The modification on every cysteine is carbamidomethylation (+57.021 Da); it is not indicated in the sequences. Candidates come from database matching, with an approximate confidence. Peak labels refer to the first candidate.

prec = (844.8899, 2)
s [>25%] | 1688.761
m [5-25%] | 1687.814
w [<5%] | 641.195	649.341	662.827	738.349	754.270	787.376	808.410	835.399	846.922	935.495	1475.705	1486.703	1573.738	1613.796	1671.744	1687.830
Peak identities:
  649.341 y6
  935.495 y9 +KGT
  1486.703 y13
  1573.738 y14 +S
  787.376 y14^2
  641.195 b5
  754.270 b6 +L
  1688.761 prec
Candidates: {"DSYCDLKGTSGPNFK": "probable, 90%"}
Modifications: only the fixed ones
Formula: C72H109N19O26S
Cleavages seen: 5 of 14
Measured neutral mass: 1687.765 Da

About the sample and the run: Taxonomy: Chryseobacterium nematophagum. Experimental condition: material: culture supernatant (secreted proteins); time: overnight culture; extract: TCA precipitation. Enzymatic digestion was performed using trypsin. Acquisition instrument: timsTOF HT.